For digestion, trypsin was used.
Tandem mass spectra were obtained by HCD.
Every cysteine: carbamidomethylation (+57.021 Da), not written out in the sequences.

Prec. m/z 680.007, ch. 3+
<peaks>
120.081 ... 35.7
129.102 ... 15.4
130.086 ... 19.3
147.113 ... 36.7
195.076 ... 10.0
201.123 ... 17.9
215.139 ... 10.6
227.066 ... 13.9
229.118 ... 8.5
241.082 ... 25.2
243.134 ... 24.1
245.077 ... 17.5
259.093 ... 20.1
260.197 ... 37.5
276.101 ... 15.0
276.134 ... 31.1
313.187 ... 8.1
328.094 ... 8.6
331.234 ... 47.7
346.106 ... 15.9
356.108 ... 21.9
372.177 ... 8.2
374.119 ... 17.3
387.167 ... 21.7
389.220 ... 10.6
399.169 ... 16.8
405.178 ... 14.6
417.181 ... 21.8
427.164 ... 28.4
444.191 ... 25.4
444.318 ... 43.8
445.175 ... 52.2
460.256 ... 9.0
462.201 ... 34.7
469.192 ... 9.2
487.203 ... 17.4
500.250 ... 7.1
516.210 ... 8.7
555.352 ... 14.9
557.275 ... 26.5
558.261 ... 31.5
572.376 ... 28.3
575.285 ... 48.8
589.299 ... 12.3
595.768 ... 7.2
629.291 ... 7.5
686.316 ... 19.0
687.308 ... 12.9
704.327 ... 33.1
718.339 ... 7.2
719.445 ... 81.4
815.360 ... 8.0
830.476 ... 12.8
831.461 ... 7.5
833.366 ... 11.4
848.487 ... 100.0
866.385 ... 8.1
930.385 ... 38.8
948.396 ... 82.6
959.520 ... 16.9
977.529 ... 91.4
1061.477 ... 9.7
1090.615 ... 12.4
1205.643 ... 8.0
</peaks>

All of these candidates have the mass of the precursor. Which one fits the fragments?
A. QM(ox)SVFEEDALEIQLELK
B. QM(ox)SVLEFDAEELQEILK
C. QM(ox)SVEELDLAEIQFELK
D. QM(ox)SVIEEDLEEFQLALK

D, namely QM(ox)SVIEEDLEEFQLALK.

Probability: 99%
Peaks accounted for: 120.081 = imm(F) | 129.102 = y(1)-H2O | 130.086 = y(1)-NH3 | 147.113 = y(1) | 201.123 = int. DL-CO | 215.139 = int. IE-CO | 227.066 = int. ED-H2O | 229.118 = int. DL | 241.082 = int. EE-H2O | 243.134 = int. IE | 245.077 = int. ED | 259.093 = int. EE | 260.197 = y(2) | 276.101 = b(2) | 276.134 = int. FQ | 313.187 = int. QLA | 331.234 = y(3) | 346.106 = b(3)-NH3 | 356.108 = int. EED-H2O | 372.177 = int. IEE | 374.119 = int. EED | 387.167 = int. EFQ-H2O | 389.220 = int. FQL | 405.178 = int. EFQ | 444.191 = b(4)-H2O | 444.318 = y(4) | 445.175 = b(4)-NH3 | 460.256 = int. FQLA | 462.201 = b(4) | 487.203 = int. IEED | 555.352 = y(5)-NH3 | 557.275 = b(5)-H2O | 558.261 = b(5)-NH3 | 572.376 = y(5) | 575.285 = b(5) | 686.316 = b(6)-H2O | 704.327 = b(6) | 719.445 = y(6) | 815.360 = b(7)-H2O | 830.476 = y(7)-H2O | 831.461 = y(7)-NH3 | 833.366 = b(7) | 848.487 = y(7) | 930.385 = b(8)-H2O | 948.396 = b(8) | 959.520 = y(8)-H2O | 977.529 = y(8) | 1061.477 = b(9) | 1090.615 = y(9) | 1205.643 = y(10)